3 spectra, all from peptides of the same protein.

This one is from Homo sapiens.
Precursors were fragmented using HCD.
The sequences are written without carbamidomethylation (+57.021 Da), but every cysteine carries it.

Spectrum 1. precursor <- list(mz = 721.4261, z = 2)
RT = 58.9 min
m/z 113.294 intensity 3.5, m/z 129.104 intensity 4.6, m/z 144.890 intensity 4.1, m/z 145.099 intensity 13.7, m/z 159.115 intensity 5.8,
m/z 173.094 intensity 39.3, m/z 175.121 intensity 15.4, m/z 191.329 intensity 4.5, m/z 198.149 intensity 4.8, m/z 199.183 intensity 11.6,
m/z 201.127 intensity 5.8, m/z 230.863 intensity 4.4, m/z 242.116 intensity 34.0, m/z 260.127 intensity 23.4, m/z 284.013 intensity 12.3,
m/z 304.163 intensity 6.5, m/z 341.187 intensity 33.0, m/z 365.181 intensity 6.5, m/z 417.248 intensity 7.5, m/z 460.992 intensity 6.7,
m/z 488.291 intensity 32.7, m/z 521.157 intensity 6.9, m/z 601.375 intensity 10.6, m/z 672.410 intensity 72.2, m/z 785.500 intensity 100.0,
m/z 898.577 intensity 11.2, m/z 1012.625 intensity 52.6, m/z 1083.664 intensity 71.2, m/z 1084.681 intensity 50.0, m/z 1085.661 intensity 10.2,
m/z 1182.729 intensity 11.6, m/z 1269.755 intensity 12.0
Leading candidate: TASVANLLAIAIER
Conf.: 99%
Competing matches: none found
Interpreted peaks:
145.10 → a2
173.09 → b2
175.12 → y1
242.12 → b3-H2O
260.13 → b3
304.16 → y2
341.19 → b4-H2O
417.25 → y3
488.29 → y4
601.38 → y5
672.41 → y6
785.50 → y7
898.58 → y8
1012.63 → y9
1083.66 → y10
1182.73 → y11
1269.76 → y12

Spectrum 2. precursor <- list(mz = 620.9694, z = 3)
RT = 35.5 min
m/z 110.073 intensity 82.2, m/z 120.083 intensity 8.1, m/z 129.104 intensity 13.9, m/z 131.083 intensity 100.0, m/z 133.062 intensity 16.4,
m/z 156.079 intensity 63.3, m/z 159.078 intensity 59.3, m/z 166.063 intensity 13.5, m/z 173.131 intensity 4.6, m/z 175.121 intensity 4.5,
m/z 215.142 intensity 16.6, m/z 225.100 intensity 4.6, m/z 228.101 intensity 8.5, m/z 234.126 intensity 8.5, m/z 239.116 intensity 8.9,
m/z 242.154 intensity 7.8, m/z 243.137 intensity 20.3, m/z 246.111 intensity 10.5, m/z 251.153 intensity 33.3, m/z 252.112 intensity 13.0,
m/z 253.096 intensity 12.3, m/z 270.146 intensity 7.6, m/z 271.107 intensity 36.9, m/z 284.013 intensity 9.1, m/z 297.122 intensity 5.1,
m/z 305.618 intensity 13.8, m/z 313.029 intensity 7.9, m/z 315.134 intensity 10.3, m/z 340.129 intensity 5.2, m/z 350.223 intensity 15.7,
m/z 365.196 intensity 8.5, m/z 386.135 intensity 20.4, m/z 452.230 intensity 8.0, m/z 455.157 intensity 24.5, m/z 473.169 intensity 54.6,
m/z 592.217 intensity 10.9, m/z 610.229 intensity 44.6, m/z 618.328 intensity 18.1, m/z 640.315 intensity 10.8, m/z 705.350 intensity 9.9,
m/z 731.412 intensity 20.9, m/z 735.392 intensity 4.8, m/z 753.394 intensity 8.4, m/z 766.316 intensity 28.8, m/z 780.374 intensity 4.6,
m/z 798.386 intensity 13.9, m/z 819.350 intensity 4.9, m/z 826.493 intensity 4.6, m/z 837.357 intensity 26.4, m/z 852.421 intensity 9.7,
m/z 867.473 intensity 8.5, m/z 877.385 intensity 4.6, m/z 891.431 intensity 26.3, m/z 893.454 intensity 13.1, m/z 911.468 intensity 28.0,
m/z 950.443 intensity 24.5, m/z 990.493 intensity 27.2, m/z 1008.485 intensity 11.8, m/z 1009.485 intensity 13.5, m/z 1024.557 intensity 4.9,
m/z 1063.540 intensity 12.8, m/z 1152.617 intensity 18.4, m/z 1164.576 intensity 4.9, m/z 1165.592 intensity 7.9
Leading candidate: SASSLNHTILAGVHSN[Deamidated]DH
Conf.: 99%
Competing matches: none found
Interpreted peaks:
110.07 → imm H
131.08 → a2
156.08 → y1
159.08 → b2
215.14 → int. TI
225.10 → int. HS
228.10 → b3-H2O
239.12 → int. HT
242.15 → int. LAG
246.11 → b3
252.11 → int. NH
253.10 → y2-H2O
271.11 → y2
305.62 → y5^2
315.13 → b4-H2O
340.13 → int. HSN[Deamidated]
365.20 → int. LNH
386.14 → y3
452.23 → int. SLNH
455.16 → y4-H2O
473.17 → y4
592.22 → y5-H2O
610.23 → y5
766.32 → y7
780.37 → b8-H2O
798.39 → b8
819.35 → y8-H2O
837.36 → y8
893.45 → b9-H2O
911.47 → b9
950.44 → y9
1024.56 → b10
1152.62 → b12
1164.58 → y11

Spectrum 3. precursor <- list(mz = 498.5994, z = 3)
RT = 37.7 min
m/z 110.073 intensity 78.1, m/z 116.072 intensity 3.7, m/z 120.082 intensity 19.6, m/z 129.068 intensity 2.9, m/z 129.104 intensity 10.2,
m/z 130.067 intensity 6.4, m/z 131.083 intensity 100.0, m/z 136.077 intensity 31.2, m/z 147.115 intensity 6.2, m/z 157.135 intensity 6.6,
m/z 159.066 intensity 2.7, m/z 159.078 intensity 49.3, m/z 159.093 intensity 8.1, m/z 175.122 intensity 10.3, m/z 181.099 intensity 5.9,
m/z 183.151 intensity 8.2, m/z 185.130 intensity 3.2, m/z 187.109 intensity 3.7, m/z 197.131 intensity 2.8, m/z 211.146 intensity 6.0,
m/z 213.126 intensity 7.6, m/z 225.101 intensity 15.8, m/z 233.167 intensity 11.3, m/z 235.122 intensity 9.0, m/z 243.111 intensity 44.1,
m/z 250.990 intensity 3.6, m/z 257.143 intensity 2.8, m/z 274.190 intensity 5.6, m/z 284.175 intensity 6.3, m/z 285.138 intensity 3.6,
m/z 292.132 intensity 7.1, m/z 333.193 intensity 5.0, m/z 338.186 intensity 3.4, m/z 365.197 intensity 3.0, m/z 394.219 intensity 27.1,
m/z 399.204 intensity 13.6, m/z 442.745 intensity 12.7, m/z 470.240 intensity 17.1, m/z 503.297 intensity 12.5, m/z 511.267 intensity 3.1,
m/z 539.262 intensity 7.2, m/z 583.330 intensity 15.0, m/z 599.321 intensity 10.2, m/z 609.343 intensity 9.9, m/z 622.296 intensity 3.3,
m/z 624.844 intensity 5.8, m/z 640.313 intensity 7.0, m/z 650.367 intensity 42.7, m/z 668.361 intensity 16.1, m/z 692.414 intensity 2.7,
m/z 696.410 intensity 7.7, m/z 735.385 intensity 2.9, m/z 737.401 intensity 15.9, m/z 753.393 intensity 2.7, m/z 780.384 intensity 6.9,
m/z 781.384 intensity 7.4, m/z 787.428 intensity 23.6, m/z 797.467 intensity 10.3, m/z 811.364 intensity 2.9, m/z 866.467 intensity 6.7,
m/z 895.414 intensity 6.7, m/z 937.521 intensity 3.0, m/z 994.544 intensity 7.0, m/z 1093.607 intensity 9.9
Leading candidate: SASSLNHTILAGVHS
Conf.: 99%
Competing matches: none found
Interpreted peaks:
110.07 → imm H
129.07 → int. AG
131.08 → a2
157.14 → int. LA-CO
159.08 → b2
185.13 → int. LA
225.10 → y2-H2O
243.11 → y2
365.20 → int. LNH
399.20 → y4
470.24 → y5
583.33 → y6
624.84 → y12^2
668.36 → y13^2
696.41 → y7
797.47 → y8

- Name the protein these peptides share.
  Lysophosphatidic acid receptor 1 (LPAR1, Q92633).

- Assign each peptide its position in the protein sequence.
  TASVANLLAIAIER (133-146), SASSLNHTILAGVHS (344-358), SASSLNHTILAGVHSNDH (344-361).

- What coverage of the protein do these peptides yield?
  9% of the protein: 32 of 364 residues.